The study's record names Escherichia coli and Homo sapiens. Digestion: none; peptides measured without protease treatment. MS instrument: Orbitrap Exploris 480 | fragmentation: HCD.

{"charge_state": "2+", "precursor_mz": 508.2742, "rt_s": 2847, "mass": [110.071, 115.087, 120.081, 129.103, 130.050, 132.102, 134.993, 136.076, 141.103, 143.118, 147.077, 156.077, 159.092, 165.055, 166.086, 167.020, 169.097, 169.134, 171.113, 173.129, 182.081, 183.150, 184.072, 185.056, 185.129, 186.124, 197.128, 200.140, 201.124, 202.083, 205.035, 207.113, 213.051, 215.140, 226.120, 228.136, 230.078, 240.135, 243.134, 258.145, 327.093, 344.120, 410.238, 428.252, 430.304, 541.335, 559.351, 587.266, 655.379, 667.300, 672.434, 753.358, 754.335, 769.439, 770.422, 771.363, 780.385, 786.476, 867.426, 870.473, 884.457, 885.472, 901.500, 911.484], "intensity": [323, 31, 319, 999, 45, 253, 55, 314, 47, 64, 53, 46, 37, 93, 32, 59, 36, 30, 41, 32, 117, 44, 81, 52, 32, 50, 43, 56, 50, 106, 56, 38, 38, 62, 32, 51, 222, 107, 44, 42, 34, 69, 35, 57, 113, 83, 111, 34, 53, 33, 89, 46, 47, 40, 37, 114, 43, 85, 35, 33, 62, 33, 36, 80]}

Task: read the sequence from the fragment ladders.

Given a precursor m/z of 508.2742 and a charge of 2+, the neutral mass equals 1014.534 Da.

y ladder from the C-terminus, baseline water + proton = 19.018:
y1 132.102: +113.084 = L/I
y? 430.304: +298.202 = a gap, left open
y? 559.351: +129.047 = E
y? 672.434: +113.083 = L/I
y? 786.476: +114.042 = N
y? 901.500: +115.024 = D
How far from the last y ion to MH+? 114.04 = N

b series read N-terminus first; origin at a proton (1.007):
b2 230.078: +229.071 = a gap consistent with D + N
b3 344.120: +114.042 = N
b? 771.363: +427.243 = a gap, left open
b? 884.457: +113.094 = L/I
Delta (MH+ - H2O - last b): 113.07 = L/I

Given the precursor mass, the b ion at 771.363 and the y ion at 430.304 break bonds that are 185.12 apart: a gap consistent with G + K

That gives NDNLE{185.12}LL; these steps do not settle the rest. Leu and Ile weigh the same, so both are written L.

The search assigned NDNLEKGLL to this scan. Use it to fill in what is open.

KG accounts for the 185.12 gap (calc. 185.116).
Peptide mass: 1014.535 Da (calculated).

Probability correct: 99%
Fragment assignments: 132.102 = y1; 202.083 = a2; 213.051 = b2-NH3; 230.078 = b2; 327.093 = b3-NH3; 344.120 = b3; 428.252 = internal LEKG; 430.304 = y4; 541.335 = y5-H2O; 559.351 = y5; 672.434 = y6; 753.358 = b7-H2O; 754.335 = b7-NH3; 769.439 = y7-NH3; 771.363 = b7; 786.476 = y7; 867.426 = b8-NH3; 884.457 = b8; 901.500 = y8